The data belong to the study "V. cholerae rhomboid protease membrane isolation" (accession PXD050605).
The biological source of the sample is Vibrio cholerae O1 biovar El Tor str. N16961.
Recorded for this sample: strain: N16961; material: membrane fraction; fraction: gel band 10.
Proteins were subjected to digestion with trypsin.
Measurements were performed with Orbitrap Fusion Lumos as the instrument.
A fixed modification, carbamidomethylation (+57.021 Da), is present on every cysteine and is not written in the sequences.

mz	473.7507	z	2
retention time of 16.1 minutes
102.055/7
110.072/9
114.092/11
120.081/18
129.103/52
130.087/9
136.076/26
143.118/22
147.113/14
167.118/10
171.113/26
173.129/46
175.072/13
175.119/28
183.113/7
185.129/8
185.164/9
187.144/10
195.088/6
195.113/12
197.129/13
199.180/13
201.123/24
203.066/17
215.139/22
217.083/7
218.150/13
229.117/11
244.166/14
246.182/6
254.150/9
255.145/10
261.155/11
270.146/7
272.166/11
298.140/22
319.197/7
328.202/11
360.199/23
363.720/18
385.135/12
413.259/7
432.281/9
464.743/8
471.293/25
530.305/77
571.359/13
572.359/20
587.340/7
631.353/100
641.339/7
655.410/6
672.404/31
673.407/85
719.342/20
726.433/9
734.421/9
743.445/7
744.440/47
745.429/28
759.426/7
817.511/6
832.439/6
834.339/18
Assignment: DSLTGLANR - tentative, 50%; alternatively DSLTGIANR - tentative, 50%
Ion assignments under the best match: 175.072: a(2)+, 175.119: y(1)+, 203.066: b(2)+, 298.140: b(3)-H2O+, 360.199: y(3)+, 363.720: y(7)-H2O++, 464.743: precursor-H2O++, 530.305: y(5)+, 631.353: y(6)+, 726.433: y(7)-H2O+, 744.440: y(7)+